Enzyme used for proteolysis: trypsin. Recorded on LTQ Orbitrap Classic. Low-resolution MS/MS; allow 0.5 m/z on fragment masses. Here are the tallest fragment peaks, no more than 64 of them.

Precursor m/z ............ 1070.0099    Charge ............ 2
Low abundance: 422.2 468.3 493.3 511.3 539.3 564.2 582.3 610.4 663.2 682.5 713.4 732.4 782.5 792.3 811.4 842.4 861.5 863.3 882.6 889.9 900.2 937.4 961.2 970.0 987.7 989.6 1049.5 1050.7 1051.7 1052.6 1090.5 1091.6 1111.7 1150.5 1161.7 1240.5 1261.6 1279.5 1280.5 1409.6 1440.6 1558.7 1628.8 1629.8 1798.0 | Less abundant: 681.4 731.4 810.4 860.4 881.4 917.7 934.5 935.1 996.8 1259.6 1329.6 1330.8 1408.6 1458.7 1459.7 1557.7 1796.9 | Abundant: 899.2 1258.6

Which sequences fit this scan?
EAAAPAAVEAPATEEPKAESAE
Match confidence: 0.99

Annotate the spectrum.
{"b5-H2O": 422.2, "b6-H2O": 493.3, "b6": 511.3, "b7-H2O": 564.2, "b7": 582.3, "b8-H2O": 663.2, "b8": 681.4, "b8 M+1": 682.5, "y7-H2O": 713.4, "y7": 731.4, "y7 M+1": 732.4, "a9": 782.5, "b9-H2O": 792.3, "b9": 810.4, "b9 M+1": 811.4, "y8-H2O": 842.4, "y8": 860.4, "y8 M+1": 861.5, "b10-H2O": 863.3, "b10": 881.4, "b10 M+1": 882.6, "y18-H2O(2+)": 889.9, "y18(2+)": 899.2, "b19(2+)": 917.7, "y19(2+)": 934.5, "y20(2+)": 970.0, "y9": 989.6, "b21(2+) or y21-H2O(2+)": 996.8, "b12": 1049.5, "b12 M+1": 1050.7, "y10": 1090.5, "y10 M+1": 1091.6, "b13": 1150.5, "y11": 1161.7, "y12-H2O": 1240.5, "y12": 1258.6, "y12 M+1": 1259.6, "b14-H2O": 1261.6, "b14": 1279.5, "b14 M+1": 1280.5, "y13": 1329.6, "y13 M+1": 1330.8, "b15": 1408.6, "b15 M+1": 1409.6, "y14-H2O": 1440.6, "y14": 1458.7, "y14 M+1": 1459.7, "y15": 1557.7, "y15 M+1": 1558.7, "y16": 1628.8, "y16 M+1": 1629.8, "y18": 1796.9, "y18 M+1": 1798.0}

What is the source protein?
Large ribosomal subunit protein bL17 (rplQ, Q8A4A3), residues 142 to 163.

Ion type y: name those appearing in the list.
y7, y8, y9, y10, y11, y12, y13, y14, y15, y16, y18, y19 and y20.